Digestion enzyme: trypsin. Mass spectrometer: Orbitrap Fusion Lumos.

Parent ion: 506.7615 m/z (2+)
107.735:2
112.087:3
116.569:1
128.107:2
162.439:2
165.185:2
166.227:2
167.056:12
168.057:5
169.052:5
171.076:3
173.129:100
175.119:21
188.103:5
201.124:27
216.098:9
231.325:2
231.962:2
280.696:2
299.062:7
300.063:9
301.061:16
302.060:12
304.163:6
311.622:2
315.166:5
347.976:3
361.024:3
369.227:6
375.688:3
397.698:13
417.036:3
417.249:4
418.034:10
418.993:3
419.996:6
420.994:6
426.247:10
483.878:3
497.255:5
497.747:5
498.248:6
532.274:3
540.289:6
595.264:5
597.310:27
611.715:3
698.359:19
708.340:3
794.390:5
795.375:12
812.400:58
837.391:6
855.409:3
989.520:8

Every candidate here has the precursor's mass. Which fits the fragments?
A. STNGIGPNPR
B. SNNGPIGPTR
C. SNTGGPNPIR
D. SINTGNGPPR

D
A count of matched b and y ions gives 2 for A, 1 for B, 1 for C and 9 for D.

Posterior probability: 0.99
Peak assignments: 173.129 -> a2; 812.400 -> y8; 597.310 -> y6; 201.124 -> b2; 175.119 -> y1; 698.359 -> y7; 397.698 -> y8-H2O++; 795.375 -> y8-NH3; 426.247 -> y4; 216.098 -> int. NT; 540.289 -> y5; 498.248 -> precursor-NH3++; 369.227 -> y3; 794.390 -> y8-H2O; 315.166 -> b3; 188.103 -> int. NT-CO; 112.087 -> immonium R-NH3